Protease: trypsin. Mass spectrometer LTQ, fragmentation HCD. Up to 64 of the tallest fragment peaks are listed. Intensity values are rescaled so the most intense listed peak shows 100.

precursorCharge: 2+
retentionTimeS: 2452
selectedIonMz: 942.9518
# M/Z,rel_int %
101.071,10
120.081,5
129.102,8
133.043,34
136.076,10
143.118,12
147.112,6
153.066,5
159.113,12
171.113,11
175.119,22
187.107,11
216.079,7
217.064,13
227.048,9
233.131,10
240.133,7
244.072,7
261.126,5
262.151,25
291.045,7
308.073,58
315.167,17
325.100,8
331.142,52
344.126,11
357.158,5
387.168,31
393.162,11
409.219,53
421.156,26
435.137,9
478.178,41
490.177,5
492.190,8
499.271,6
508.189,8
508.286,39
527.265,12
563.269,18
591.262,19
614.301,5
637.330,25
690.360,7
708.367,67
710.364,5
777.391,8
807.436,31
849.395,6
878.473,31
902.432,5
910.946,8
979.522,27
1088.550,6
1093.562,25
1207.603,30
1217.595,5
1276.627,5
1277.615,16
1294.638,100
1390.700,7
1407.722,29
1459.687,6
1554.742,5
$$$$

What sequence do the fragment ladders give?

A neutral mass of 1883.889 Da follows from the precursor at m/z 942.9518 with charge 2+.

From a start of water plus a proton (19.018), the y ions read from the C-terminal end:
y1 175.119: +156.101 = R
y2 262.151: +87.032 = S
y3 409.219: +147.068 = F
y4 508.286: +99.067 = V
y5 637.330: +129.044 = E
y6 708.367: +71.037 = A
y7 807.436: +99.069 = V
y8 878.473: +71.037 = A
y9 979.522: +101.049 = T
y10 1093.562: +114.040 = N
y11 1207.603: +114.041 = N
y12 1294.638: +87.035 = S
y13 1407.722: +113.084 = L/I
The whole peptide (MH+) lies 477.17 above the last y ion, matching a gap that this step does not resolve

b ions: N-terminus first, starting mass one proton (1.007):
b2 171.113: +170.106 = a gap, perhaps A + V, or G + L/I
b3 331.142: +160.029 = C(+57.02)
b4 478.178: +147.036 = M(+15.99)
b5 591.262: +113.084 = L/I

These steps get as far as <170.106>C[+57.0215]M[+15.9949]LSNNTAVAEVFSR, leaving the gaps open. Each L may be isoleucine.

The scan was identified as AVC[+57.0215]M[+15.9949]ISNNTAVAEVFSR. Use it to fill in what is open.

AV accounts for the 170.106 gap (calc. 170.106).
The whole peptide comes to 1883.887 Da, against 1883.889 measured.

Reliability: firm, 99%
Interpreted peaks: 1294.64 is y12+ | 708.37 is y6+ | 308.07 is int. C[+57.0215]M[+15.9949] | 409.22 is y3+ | 331.14 is b3+ | 478.18 is b4+ | 508.29 is y4+ | 133.04 is immonium C(cam) | 878.47 is y8+ | 807.44 is y7+ | 1207.60 is y11+ | 1407.72 is y13+ | 979.52 is y9+ | 421.16 is int. C[+57.0215]M[+15.9949]I | 1093.56 is y10+ | 637.33 is y5+ | 262.15 is y2+ | 175.12 is y1+ | 591.26 is b5+ | 563.27 is a5+ | 315.17 is int. ISN | 1277.62 is y12-NH3+ | 143.12 is a2+ | 527.27 is b5-CH4SO+ | 171.11 is b2+ | 233.13 is int. M[+15.9949]I-CO | 910.95 is parent-CH4SO++ | 508.19 is int. C[+57.0215]M[+15.9949]IS | 1390.70 is y13-NH3+ | 690.36 is y6-H2O+ | 261.13 is int. M[+15.9949]I | 1276.63 is y12-H2O+ | 120.08 is immonium F